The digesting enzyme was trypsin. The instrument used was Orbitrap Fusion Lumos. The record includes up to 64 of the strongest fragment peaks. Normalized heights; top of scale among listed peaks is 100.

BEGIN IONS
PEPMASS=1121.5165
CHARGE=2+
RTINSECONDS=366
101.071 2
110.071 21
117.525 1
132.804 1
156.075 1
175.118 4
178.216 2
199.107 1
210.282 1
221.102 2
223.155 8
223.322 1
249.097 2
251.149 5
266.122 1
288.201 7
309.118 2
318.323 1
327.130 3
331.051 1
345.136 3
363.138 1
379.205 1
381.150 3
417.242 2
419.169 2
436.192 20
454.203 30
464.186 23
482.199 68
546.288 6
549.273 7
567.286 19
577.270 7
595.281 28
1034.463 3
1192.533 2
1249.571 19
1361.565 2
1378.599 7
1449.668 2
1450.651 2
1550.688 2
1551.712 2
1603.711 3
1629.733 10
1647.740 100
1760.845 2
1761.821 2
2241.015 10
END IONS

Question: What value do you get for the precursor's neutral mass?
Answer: It is 2241.018 Da, since (m/z − 1.00728) × 2 gives that value.

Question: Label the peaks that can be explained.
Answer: 1647.740 (y16); 482.199 (b4); 454.203 (a4); 595.281 (b5); 464.186 (b4-H2O); 110.071 (immonium H); 1249.571 (y12); 567.286 (a5); 1629.733 (y16-H2O); 223.155 (int HI-CO); 1378.599 (y13); 577.270 (b5-H2O); 288.201 (y2); 546.288 (y4); 251.149 (int HI); 175.118 (y1); 327.130 (b3-H2O); 345.136 (b3); 1034.463 (y9); 417.242 (y3); 1550.688 (y15); 101.071 (immonium Q); 1760.845 (y17); 1449.668 (y14); 1192.533 (y11); 1361.565 (y13-NH3); 199.107 (int PT); 266.122 (int QH); 379.205 (int QHI)

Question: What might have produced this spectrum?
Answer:
- ESQHIPTAEGASGSNTEEEIR - firm

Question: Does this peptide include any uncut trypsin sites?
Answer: No missed cleavages.

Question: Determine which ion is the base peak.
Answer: At m/z 1647.740: y16, corresponding to the last 16 residues (PTAEGASGSNTEEEIR), charge 1+.